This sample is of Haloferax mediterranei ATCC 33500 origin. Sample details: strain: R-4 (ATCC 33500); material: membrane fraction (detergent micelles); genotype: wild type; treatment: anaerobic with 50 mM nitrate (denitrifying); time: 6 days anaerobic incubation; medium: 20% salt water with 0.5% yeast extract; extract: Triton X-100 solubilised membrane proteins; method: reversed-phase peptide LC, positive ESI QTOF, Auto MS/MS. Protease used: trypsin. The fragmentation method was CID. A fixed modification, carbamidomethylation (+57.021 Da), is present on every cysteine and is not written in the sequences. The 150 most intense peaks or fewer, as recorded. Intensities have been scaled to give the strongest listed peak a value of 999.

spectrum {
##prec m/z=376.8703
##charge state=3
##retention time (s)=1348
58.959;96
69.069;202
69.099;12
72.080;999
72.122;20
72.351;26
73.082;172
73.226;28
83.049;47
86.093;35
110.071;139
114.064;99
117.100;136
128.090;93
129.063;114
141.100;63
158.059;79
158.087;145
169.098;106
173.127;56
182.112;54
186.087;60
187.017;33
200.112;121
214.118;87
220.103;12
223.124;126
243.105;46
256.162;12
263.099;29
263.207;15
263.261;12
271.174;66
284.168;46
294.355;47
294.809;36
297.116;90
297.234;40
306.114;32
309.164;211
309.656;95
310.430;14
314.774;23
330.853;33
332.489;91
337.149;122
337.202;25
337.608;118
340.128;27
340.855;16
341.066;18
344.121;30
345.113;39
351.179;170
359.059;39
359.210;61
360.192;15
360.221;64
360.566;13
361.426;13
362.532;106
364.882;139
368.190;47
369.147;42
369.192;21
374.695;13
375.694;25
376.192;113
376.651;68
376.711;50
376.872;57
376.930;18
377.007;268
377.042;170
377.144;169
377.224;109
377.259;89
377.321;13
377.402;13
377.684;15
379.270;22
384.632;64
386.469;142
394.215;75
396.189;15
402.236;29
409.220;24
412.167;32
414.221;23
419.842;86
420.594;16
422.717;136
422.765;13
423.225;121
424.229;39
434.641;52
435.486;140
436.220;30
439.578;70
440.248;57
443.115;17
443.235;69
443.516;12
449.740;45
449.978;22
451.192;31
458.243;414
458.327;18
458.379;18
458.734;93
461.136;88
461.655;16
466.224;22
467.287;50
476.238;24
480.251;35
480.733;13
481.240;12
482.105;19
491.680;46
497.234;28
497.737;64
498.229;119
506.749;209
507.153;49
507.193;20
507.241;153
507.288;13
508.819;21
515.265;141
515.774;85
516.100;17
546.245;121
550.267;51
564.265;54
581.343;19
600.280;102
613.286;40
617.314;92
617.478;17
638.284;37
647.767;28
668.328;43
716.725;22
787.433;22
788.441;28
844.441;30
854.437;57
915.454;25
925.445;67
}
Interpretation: VNAGAVHAYAR, 0.99
Formula: C49H77N17O14; Protein's organism: Haloferax mediterranei; Order taken from the database: A5-V6, Y9-R11
Annotated peaks: 72.080 immonium V, 458.243 y9++, 309.164 y5++, 506.749 y10-NH3++, 73.082 immonium V isotope, 515.265 y10++, 110.071 immonium H, 422.717 y8++, 600.280 y5-NH3, 617.314 y5, 214.118 b2, 394.215 y7++, 480.251 y4, 844.441 y8, 409.220 y3, 787.433 y7, 396.189 b5-NH3